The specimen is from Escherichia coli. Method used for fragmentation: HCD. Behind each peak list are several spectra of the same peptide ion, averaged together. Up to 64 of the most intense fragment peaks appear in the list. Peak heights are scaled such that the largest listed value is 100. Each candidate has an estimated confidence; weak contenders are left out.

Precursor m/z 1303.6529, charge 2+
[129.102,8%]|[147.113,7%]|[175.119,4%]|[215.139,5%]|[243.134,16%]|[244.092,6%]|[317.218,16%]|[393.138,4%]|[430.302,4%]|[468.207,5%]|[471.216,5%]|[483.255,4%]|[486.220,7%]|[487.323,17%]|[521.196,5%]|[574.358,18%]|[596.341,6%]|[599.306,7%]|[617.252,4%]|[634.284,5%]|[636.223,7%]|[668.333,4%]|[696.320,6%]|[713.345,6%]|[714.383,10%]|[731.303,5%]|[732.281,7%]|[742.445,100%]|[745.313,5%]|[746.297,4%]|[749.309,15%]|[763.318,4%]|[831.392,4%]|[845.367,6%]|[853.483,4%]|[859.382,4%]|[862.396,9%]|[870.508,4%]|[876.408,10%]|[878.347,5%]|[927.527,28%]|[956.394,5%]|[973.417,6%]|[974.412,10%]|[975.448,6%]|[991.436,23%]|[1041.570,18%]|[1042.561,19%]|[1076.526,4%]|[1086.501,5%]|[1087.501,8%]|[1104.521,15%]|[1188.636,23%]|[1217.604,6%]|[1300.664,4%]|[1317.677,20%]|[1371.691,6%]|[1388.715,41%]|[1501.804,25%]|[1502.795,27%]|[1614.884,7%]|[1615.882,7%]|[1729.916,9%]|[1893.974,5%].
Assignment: IELGGENYDIIAEFN(deam)GQPASGLGIK (prob. 98%)
Molecular formula: C116H180N28O40
Share of listed intensity explained: 60%
Bond coverage: 16 of 24
Taxon: Escherichia coli
Order not shown by the fragments: I1-E2, L3-E6, A12-F14, P18-A19, G23-I24
Marked peaks: 129.102 is y1-H2O, 147.113 is y1, 215.139 is a2, 243.134 is b2, 244.092 is int(EN), 317.218 is y3, 393.138 is int(NYD), 430.302 is y4, 483.255 is int(PASGLG), 487.323 is y5, 574.358 is y6, 599.306 is b6, 696.320 is b7-NH3, 713.345 is b7, 742.445 is y8, 853.483 is y9-NH3, 859.382 is b8-NH3, 870.508 is y9, 876.408 is b8, 927.527 is y10, 973.417 is b9-H2O, 974.412 is b9-NH3, 991.436 is b9, 1042.561 is y11, 1076.526 is a10, 1086.501 is b10-H2O, 1087.501 is b10-NH3, 1104.521 is b10, 1217.604 is b11, 1300.664 is y13-H2O, 1371.691 is y14-H2O, 1502.795 is y15, 1615.882 is y16, 1893.974 is y18